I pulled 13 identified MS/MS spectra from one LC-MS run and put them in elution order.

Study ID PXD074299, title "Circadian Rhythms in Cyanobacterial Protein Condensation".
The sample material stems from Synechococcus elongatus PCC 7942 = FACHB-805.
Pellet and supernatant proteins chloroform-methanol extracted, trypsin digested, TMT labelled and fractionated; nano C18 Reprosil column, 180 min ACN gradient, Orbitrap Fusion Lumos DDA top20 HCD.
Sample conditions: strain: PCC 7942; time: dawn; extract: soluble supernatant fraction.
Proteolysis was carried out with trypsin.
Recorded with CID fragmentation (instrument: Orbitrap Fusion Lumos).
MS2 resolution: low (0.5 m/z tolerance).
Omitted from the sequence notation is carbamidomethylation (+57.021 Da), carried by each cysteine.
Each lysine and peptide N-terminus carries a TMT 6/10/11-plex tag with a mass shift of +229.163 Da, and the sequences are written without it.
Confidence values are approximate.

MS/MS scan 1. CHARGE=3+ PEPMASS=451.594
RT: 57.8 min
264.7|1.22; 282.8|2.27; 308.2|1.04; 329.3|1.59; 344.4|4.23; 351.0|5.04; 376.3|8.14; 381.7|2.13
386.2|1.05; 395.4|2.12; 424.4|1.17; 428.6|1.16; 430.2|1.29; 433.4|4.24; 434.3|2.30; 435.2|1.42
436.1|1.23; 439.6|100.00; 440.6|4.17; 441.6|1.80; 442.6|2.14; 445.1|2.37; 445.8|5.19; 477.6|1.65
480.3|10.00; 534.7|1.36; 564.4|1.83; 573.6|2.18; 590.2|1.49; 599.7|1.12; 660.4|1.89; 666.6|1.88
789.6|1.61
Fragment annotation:
282.8  y3++
376.3  y1
395.4  b5++
445.8  precursor-H2O+++
480.3  b7-H2O++
573.6  b3
Best match: LTESESTK
P(correct): 0.90
Other contenders: none
Backbone bonds with an ion: 3 of 7

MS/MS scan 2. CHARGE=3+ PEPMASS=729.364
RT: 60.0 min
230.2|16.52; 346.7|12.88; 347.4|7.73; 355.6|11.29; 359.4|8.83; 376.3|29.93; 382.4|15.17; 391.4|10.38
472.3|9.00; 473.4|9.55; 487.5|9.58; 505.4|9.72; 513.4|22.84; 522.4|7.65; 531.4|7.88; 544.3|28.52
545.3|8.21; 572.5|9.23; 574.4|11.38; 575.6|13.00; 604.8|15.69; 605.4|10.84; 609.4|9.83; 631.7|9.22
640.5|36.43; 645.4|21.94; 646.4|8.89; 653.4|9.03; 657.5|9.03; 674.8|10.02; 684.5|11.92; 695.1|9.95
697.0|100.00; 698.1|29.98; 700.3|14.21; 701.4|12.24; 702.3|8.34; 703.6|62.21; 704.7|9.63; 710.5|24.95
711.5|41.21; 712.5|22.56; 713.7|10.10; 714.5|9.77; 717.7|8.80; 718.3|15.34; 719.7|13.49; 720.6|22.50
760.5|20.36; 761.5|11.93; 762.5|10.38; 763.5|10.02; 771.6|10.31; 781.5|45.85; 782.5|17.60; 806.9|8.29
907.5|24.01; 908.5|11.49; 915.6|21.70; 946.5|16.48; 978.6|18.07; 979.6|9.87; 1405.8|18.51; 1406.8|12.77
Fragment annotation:
391.4  b6++
472.3  b3
487.5  y4
531.4  b9-H2O++
574.4  y5
604.8  b10++
609.4  b4
640.5  b11++
645.4  y6
646.4  y6 M+1
703.6  y13++
710.5  b5
760.5  y7
761.5  y7 M+1
771.6  b13++
781.5  b6
782.5  b6 M+1
806.9  b14++
907.5  y8
908.5  y8 M+1
978.6  y9
979.6  y9 M+1
1405.8  y13
1406.8  y13 M+1
Best match: GGQHTAPSNEAFDASLQAR
P(correct): 0.99
Other contenders: none
Backbone bonds with an ion: 10 of 18

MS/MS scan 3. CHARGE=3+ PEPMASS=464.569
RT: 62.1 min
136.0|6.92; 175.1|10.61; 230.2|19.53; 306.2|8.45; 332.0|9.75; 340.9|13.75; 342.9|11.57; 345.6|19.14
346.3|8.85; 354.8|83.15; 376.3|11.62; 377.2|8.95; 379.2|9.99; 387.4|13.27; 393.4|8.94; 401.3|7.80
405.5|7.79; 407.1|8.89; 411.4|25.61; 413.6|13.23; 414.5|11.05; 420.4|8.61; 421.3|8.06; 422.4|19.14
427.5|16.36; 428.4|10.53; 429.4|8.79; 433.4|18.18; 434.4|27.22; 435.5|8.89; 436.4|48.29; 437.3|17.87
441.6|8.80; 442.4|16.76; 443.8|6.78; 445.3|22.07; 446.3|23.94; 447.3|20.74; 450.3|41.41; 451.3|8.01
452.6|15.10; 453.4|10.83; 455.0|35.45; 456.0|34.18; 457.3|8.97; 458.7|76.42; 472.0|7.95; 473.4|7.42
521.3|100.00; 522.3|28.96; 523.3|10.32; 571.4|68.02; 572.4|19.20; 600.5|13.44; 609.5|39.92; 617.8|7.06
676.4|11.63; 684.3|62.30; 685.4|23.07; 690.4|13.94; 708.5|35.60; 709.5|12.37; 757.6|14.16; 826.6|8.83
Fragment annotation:
136.0  imm. Y
175.1  y1
342.9  y5++
354.8  b4++
411.4  y6++
427.5  b5-H2O++
436.4  b5++
450.3  y3
451.3  y3 M+1
458.7  precursor-H2O+++
472.0  b6++
521.3  y4
522.3  y4 M+1
571.4  b3
572.4  b3 M+1
600.5  b8-H2O++
609.5  b8++
684.3  y5
685.4  y5 M+1
708.5  b4
709.5  b4 M+1
Best match: LLDHYACDR
P(correct): 0.99
Other contenders: none
Backbone bonds with an ion: 5 of 8

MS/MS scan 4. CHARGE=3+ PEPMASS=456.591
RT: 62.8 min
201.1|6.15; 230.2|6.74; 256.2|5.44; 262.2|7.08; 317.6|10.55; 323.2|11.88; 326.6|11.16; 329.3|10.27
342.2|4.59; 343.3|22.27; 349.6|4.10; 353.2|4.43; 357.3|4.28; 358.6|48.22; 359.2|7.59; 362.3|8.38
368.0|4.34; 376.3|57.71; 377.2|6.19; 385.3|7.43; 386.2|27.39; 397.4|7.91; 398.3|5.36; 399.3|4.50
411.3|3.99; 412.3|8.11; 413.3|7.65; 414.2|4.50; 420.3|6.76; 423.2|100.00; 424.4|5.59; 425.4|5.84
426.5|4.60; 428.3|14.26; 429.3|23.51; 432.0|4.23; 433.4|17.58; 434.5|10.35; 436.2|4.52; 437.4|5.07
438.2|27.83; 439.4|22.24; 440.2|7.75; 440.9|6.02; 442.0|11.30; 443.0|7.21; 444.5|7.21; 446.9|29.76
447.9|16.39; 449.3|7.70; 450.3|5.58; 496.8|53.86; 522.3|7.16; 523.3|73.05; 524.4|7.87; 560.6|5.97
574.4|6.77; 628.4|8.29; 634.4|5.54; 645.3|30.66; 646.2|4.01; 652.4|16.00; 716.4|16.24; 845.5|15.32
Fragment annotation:
262.2  y2++
323.2  b5++
358.6  b6++
362.3  y4++
376.3  y1
377.2  y1 M+1
423.2  b7++
433.4  y6++
496.8  b8++
523.3  y2
524.4  y2 M+1
574.4  b4
634.4  y3-H2O
645.3  b5
646.2  b5 M+1
652.4  y3
716.4  b6
845.5  b7
Best match: DASAAAEFK
P(correct): 0.99
Other contenders: none
Backbone bonds with an ion: 6 of 8

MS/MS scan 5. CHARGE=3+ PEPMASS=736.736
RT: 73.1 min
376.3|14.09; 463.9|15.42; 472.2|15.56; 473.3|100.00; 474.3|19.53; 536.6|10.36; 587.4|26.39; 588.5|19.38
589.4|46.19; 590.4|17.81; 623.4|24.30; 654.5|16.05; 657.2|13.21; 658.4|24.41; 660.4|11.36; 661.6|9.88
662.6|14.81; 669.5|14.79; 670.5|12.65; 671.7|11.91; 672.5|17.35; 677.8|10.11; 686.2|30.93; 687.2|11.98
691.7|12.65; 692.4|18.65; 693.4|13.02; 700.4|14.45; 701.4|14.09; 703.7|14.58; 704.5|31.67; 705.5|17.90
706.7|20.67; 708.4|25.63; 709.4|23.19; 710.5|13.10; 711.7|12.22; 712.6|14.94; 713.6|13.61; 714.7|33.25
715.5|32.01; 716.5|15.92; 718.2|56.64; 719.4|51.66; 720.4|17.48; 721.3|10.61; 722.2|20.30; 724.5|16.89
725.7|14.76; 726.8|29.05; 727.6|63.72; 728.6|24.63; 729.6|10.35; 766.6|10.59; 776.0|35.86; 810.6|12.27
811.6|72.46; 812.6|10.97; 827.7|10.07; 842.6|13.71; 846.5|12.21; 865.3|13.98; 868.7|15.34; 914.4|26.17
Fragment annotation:
376.3  y1
473.3  y2
474.3  y2 M+1
587.4  y3
658.4  y4
776.0  b12++
811.6  b13++
842.6  b6
Best match: VNASQLSTYEDLANPK
P(correct): 0.90
Other contenders: none
Backbone bonds with an ion: 5 of 15

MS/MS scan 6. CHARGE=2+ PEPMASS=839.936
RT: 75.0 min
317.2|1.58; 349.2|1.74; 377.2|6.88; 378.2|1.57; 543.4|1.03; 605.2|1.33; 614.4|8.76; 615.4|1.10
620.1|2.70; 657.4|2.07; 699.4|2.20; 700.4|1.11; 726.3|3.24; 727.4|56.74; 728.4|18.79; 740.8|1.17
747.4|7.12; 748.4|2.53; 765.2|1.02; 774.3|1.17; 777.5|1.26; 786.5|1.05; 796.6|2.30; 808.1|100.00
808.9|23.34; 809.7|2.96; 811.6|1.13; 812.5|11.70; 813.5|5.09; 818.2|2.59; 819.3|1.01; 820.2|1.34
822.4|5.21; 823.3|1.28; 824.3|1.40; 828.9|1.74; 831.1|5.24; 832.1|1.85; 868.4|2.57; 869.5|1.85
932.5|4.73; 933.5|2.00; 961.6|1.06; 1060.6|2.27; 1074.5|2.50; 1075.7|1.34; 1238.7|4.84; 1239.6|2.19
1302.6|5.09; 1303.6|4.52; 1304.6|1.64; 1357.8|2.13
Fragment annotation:
377.2  b1
378.2  b1 M+1
605.2  y5
614.4  b4-H2O
615.4  b4-H2O M+1
747.4  b5
748.4  b5 M+1
831.1  precursor-H2O++
932.5  y8
1074.5  b8
1075.7  b8 M+1
1302.6  y12
1303.6  y12 M+1
1357.8  b11
Best match: FPGTDTLLGPEM[+15.9949]R
P(correct): 0.90
Other contenders: none
Backbone bonds with an ion: 4 of 12

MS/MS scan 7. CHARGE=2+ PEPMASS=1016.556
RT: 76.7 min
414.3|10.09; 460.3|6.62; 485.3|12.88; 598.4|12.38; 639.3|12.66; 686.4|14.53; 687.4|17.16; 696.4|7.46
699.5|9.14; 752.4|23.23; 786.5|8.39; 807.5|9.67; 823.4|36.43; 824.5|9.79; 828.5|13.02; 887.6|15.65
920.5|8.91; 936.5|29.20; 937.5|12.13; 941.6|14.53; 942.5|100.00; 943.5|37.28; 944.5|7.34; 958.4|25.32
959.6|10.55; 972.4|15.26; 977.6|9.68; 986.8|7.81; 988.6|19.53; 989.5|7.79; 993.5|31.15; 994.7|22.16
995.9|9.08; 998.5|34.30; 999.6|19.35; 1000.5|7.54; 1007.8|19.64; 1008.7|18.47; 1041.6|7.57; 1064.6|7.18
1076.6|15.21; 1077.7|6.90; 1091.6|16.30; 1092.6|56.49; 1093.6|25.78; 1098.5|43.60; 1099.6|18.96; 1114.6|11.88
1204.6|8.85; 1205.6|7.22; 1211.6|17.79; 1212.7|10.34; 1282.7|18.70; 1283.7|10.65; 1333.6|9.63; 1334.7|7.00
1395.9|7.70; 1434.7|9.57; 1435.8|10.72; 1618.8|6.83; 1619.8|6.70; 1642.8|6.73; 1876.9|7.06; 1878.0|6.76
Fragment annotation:
414.3  b2
485.3  b3
598.4  b4
699.5  b5
828.5  b6
941.6  b7
1007.8  precursor-H2O++
1091.6  y10
1204.6  y11
1205.6  y11 M+1
1333.6  y12
1334.7  y12 M+1
1434.7  y13
1435.8  y13 M+1
1618.8  y15
1619.8  y15 M+1
1642.8  b14-NH3
Best match: LAALTEISSSEQTVPTR
P(correct): 0.90
Other contenders: none
Backbone bonds with an ion: 6 of 16

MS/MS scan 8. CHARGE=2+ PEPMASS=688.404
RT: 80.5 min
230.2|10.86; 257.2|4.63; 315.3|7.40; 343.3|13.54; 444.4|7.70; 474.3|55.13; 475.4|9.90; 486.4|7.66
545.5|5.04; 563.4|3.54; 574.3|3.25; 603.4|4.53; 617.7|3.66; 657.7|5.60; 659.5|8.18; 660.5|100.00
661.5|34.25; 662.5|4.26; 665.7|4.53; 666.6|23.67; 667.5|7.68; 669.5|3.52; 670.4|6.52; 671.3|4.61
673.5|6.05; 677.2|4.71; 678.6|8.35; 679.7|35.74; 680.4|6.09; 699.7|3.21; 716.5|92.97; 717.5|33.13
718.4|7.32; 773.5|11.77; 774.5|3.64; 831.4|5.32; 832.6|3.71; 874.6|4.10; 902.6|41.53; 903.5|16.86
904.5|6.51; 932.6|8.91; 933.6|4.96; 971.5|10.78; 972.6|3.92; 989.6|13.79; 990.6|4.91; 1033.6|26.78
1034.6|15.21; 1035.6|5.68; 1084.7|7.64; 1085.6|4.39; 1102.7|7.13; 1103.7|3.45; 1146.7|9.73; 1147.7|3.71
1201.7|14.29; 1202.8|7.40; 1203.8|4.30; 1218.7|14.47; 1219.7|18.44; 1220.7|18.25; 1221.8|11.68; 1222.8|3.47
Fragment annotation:
257.2  y2-NH3
315.3  a1
343.3  b1
444.4  b2
474.3  y4
475.4  y4 M+1
545.5  b3
603.4  y5
660.5  b4
661.5  b4 M+1
679.7  precursor-H2O++
716.5  y6
717.5  y6 M+1
773.5  b5
774.5  b5 M+1
831.4  y7
874.6  a6
902.6  b6
903.5  b6 M+1
932.6  y8
933.6  y8 M+1
971.5  b7-H2O
972.6  b7-H2O M+1
989.6  b7
990.6  b7 M+1
1033.6  y9
1034.6  y9 M+1
1084.7  b8-H2O
1085.6  b8-H2O M+1
1102.7  b8
1103.7  b8 M+1
1201.7  b9
1202.8  b9 M+1
Best match: LTTDLESIVR
P(correct): 0.99
Other contenders: none
Backbone bonds with an ion: 9 of 9

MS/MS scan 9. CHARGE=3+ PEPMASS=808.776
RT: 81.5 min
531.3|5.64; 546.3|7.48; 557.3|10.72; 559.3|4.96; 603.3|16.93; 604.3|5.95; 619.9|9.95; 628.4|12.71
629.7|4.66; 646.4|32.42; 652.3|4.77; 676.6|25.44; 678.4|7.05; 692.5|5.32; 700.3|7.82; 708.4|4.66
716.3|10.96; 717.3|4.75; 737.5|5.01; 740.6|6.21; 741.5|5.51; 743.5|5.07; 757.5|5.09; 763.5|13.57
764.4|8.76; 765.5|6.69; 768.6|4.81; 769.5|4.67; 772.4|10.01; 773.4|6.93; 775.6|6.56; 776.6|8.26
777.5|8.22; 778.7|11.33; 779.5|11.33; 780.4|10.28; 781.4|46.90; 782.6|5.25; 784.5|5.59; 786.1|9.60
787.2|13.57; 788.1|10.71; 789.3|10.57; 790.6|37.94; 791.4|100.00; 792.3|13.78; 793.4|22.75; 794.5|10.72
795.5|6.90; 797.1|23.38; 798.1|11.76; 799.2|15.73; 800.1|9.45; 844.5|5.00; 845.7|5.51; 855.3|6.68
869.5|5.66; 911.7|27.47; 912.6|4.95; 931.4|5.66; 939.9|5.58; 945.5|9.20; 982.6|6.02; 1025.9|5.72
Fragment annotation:
546.3  y4
603.3  y5
604.3  y5 M+1
619.9  b9++
676.6  b10++
716.3  y6
717.3  y6 M+1
778.7  y13++
791.4  b12++
844.5  y7
869.5  b6
911.7  b14++
945.5  y8
982.6  b7
Best match: QALAQQIQQLQTQLGDQQR
P(correct): 0.90
Other contenders: none
Backbone bonds with an ion: 9 of 18

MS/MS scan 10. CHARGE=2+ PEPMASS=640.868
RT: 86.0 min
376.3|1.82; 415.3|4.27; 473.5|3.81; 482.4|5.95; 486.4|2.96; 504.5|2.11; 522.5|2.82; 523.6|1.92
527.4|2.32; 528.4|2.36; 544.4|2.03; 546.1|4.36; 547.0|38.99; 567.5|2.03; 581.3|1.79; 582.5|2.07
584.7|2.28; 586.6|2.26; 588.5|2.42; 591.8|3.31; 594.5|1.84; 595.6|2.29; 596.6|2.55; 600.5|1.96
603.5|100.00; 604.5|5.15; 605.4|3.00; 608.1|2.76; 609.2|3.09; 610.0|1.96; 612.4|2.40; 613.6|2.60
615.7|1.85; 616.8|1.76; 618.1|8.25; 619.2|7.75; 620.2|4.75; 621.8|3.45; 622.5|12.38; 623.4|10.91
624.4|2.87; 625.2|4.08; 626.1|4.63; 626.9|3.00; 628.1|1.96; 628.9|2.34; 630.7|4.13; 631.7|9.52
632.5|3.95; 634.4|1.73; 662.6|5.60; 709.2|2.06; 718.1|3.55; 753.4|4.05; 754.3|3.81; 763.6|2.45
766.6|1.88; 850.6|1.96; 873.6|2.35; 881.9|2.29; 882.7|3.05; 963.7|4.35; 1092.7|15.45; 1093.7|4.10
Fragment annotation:
631.7  precursor-H2O++
662.6  b4
763.6  b5
850.6  b6
963.7  b7
1092.7  b8
1093.7  b8 M+1
Best match: LYGVTSLELG
P(correct): 0.90
Other contenders: none
Backbone bonds with an ion: 5 of 9

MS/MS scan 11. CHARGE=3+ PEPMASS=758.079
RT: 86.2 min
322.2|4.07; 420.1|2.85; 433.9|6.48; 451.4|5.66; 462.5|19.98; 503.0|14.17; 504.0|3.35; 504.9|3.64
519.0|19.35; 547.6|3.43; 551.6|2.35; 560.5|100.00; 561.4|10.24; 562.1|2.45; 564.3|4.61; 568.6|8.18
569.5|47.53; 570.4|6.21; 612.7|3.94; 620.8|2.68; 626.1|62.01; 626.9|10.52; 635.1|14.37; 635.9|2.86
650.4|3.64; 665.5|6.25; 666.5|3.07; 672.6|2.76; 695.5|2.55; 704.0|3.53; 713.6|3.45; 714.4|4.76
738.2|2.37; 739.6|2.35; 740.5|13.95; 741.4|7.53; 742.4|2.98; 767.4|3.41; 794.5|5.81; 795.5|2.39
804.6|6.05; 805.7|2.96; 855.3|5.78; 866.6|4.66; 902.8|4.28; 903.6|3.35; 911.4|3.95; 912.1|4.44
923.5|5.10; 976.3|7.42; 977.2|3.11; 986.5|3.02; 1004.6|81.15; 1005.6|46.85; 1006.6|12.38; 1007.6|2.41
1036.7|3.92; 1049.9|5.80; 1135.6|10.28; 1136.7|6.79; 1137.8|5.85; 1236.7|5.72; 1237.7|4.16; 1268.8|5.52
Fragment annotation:
322.2  y2
451.4  y3
462.5  b7++ or b2-H2O
503.0  y8++
519.0  b8++
551.6  b3
560.5  b9-H2O++
564.3  y4
568.6  y9++
569.5  b9++
626.1  b10-H2O++
635.1  b10++
665.5  y5
666.5  y5 M+1
704.0  y12++
767.4  b5
794.5  y6
804.6  b13++
866.6  b6
923.5  b7
976.3  b16++
1004.6  y8
1005.6  y8 M+1
1036.7  b8
1135.6  y9
1136.7  y9 M+1
1236.7  y10
1237.7  y10 M+1
1268.8  b10
Best match: HLASEVGLTMPLETLEFR
P(correct): 0.99
Other contenders: none
Backbone bonds with an ion: 12 of 17

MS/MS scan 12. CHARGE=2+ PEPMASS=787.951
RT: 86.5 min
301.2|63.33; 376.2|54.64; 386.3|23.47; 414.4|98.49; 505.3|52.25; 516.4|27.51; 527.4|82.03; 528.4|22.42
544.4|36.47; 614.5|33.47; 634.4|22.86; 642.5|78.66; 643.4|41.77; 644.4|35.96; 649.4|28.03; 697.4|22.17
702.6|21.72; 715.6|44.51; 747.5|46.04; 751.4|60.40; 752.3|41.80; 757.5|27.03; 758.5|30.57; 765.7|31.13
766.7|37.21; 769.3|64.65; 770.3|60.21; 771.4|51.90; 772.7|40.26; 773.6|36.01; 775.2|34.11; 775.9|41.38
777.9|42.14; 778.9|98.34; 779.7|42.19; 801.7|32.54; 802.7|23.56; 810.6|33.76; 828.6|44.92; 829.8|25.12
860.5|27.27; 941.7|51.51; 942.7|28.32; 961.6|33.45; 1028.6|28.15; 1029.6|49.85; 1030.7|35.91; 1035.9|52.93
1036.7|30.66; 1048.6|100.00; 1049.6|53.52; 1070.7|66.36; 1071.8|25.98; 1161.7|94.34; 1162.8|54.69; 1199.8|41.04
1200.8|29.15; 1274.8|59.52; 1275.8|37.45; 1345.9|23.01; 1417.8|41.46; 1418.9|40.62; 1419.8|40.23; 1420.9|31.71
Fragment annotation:
301.2  b1
376.2  y4
386.3  a2
414.4  b2
505.3  y5
527.4  b3
528.4  b3 M+1
614.5  b4
634.4  y6
697.4  b5-H2O
715.6  b5
747.5  y7
778.9  precursor-H2O++
828.6  b6
829.8  b6 M+1
860.5  y8
941.7  b7
942.7  b7 M+1
961.6  y9
1048.6  y10
1049.6  y10 M+1
1070.7  b8
1071.8  b8 M+1
1161.7  y11
1162.8  y11 M+1
1199.8  b9
1200.8  b9 M+1
1274.8  y12
1275.8  y12 M+1
Best match: AIISTLLEESGGR
P(correct): 0.99
Other contenders: none
Backbone bonds with an ion: 9 of 12

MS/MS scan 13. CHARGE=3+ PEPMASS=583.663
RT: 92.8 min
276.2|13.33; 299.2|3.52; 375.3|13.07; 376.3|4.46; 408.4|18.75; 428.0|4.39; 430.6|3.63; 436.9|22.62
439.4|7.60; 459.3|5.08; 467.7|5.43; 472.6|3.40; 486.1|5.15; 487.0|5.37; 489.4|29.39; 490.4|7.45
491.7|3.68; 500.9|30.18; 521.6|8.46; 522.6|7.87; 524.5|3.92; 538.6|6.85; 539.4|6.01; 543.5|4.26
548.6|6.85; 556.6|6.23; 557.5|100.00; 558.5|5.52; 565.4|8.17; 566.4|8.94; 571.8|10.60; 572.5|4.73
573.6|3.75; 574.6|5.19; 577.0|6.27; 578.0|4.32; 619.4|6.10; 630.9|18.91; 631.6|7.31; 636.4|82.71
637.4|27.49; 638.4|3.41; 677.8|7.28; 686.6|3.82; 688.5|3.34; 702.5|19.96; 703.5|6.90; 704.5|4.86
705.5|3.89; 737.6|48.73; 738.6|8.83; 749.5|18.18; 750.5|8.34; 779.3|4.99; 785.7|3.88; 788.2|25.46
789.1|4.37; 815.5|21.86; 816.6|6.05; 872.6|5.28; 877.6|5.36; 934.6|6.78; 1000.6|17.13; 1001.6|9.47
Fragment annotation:
276.2  y2
375.3  y3
376.3  y3 M+1
408.4  b5++
436.9  b6++
439.4  y7++
489.4  y4
490.4  y4 M+1
500.9  b7++
524.5  y9++
557.5  b8++
619.4  y5-NH3
630.9  b9++
636.4  y5
637.4  y5 M+1
702.5  b4
703.5  b4 M+1
737.6  b11++
749.5  y6
750.5  y6 M+1
788.2  b12++
815.5  b5
816.6  b5 M+1
872.6  b6
877.6  y7
934.6  y8
1000.6  b7
1001.6  b7 M+1
Best match: TLEEIGQLFNVTR
P(correct): 0.99
Other contenders: none
Backbone bonds with an ion: 9 of 12